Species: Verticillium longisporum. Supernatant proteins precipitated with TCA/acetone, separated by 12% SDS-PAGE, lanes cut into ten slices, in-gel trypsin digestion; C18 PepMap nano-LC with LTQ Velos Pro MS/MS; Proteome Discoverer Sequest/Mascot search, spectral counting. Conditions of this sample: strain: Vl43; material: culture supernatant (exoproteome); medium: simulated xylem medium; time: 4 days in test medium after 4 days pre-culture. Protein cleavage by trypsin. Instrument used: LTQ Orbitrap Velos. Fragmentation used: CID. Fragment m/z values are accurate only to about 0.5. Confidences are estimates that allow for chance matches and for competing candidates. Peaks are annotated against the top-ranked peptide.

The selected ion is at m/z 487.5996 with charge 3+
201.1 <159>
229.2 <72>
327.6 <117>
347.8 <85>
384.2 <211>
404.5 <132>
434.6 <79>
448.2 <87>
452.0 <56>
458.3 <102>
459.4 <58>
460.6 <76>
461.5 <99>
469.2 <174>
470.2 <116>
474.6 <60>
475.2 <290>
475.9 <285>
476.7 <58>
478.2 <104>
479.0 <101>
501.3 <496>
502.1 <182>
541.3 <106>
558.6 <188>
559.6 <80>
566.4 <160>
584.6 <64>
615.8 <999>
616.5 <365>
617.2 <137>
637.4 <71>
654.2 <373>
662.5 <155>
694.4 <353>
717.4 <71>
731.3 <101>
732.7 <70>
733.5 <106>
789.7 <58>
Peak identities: 327.6 = b6++ | 347.8 = y6++ | 384.2 = b7++ | 404.5 = y7++ | 448.2 = b8++ | 452.0 = y8-H2O++ | 541.3 = b5 | 566.4 = y5 | 584.6 = b11++ | 637.4 = b6-NH3 | 654.2 = b6 | 694.4 = y6
Putative peptide: QNAQVLIQSNAFK, 90%
Modified residues: none
Chemical formula: C64H105N19O20
Monoisotopic mass: 1459.7783 Da
Matched intensity: 27%
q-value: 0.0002
Protein: Pectate lyase A like protein (HYQ45_011262, A0A8I2ZH77)
Protein positions: 252-264
Residues the ladder does not order: Q1-V5, S9-A11, F12-K13